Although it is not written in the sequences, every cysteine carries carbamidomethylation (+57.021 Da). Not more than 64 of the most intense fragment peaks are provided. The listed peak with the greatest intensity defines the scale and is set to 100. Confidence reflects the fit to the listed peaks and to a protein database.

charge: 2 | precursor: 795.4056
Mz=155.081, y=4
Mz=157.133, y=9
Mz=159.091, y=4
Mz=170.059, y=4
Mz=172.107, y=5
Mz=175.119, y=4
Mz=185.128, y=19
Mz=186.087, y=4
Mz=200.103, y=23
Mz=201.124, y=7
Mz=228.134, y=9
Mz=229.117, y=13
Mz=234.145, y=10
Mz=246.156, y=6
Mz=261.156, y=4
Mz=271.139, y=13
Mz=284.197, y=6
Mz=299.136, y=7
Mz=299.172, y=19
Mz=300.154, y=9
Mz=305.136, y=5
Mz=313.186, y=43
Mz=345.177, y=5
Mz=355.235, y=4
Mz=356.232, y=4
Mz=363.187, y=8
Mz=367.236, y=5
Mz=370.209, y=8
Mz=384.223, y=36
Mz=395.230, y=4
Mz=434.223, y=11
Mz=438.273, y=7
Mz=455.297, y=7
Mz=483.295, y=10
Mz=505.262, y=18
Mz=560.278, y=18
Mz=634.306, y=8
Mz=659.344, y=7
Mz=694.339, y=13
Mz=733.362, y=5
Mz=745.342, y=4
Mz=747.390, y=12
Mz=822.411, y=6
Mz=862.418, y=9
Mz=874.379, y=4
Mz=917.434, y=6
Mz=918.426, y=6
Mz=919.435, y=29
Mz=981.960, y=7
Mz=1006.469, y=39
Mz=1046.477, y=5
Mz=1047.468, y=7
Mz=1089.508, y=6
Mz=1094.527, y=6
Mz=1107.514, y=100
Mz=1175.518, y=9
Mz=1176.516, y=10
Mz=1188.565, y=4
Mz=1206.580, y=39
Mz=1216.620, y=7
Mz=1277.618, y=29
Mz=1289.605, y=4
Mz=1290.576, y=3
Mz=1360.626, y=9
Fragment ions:
- 1107.514: y11
- 313.186: b3
- 1006.469: y10
- 1206.580: y12
- 384.223: b4
- 1277.618: y13
- 919.435: y9
- 200.103: AQ internal
- 185.128: b2
- 299.172: QAV internal
- 505.262: y5
- 271.139: AQA internal
- 694.339: y14-H2O++
- 229.117: DL internal
- 747.390: y7
- 434.223: y4
- 483.295: b5
- 234.145: y2
- 157.133: a2
- 862.418: y8
- 363.187: y3
- 634.306: y6
- 370.209: AQAV internal
- 201.124: VT internal
- 455.297: a5
- 1089.508: y11-H2O
- 345.177: y3-H2O
- 172.107: AQ-CO internal
- 356.232: a4
- 1188.565: y12-H2O
Likeliest peptide: LAQAVTSGDLEAAESK
ID confidence: very strong, 99%
Modified residues: none | Chemical formula: C66H112N18O27 | Calculated monoisotopic mass: 1588.7944 Da | Mass error: +1.4 ppm | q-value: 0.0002 | Neutral mass: 1588.797 Da

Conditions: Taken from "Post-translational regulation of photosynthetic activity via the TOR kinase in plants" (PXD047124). The biological source of the sample is Nicotiana benthamiana. The sample: material: leaf; treatment: biotin labelling; time: 30 min; extract: streptavidin enrichment of biotinylated proteins. Enzymatic digestion was performed using trypsin. For these measurements the instrument was Q Exactive and fragmentation was done by HCD.